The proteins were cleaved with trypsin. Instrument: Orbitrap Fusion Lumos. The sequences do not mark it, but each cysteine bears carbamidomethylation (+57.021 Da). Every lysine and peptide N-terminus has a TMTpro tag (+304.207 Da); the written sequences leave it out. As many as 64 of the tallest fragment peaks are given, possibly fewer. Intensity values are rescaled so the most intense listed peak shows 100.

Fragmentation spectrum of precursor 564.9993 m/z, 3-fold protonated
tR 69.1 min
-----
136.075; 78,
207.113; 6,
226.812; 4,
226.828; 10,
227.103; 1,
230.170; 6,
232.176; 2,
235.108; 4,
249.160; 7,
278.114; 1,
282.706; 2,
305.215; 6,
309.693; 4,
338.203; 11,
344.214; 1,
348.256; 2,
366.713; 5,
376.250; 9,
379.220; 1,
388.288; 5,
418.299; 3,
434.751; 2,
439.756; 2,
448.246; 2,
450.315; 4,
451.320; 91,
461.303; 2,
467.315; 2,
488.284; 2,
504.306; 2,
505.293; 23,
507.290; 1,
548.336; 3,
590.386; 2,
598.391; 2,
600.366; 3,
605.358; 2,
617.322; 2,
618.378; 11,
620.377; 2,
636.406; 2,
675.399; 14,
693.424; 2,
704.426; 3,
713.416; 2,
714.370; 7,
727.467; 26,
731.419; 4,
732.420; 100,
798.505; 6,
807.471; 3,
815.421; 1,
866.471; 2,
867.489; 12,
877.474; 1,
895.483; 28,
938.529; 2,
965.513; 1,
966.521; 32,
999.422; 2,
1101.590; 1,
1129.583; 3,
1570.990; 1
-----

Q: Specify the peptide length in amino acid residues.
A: 10 residues in total.

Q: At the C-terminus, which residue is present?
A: Lysine, symbol K.

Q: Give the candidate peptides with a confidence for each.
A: AELGGYAYIK, probability 99%

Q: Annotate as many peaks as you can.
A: 451.320 -> y1 | 282.706 -> y2++ | 727.467 -> y3 | 798.505 -> y4 | 376.250 -> b1 | 505.293 -> b2 | 618.378 -> b3 | 675.399 -> b4 | 732.420 -> b5 | 895.483 -> b6 | 966.521 -> b7 | 1129.583 -> b8 | 600.366 -> b3-H2O | 877.474 -> b6-H2O | 348.256 -> a1 | 590.386 -> a3 | 704.426 -> a5 | 867.489 -> a6 | 938.529 -> a7 | 1101.590 -> a8 | 207.113 -> int. YA-CO | 235.108 -> int. YA | 278.114 -> int. GGY | 136.075 -> imm Y | 305.215 -> cleaved tag

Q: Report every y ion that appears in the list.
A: y1, y2, y3 and y4.

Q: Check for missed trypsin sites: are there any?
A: Count: 0.

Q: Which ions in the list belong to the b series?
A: b1, b2, b3, b4, b5, b6, b7 and b8.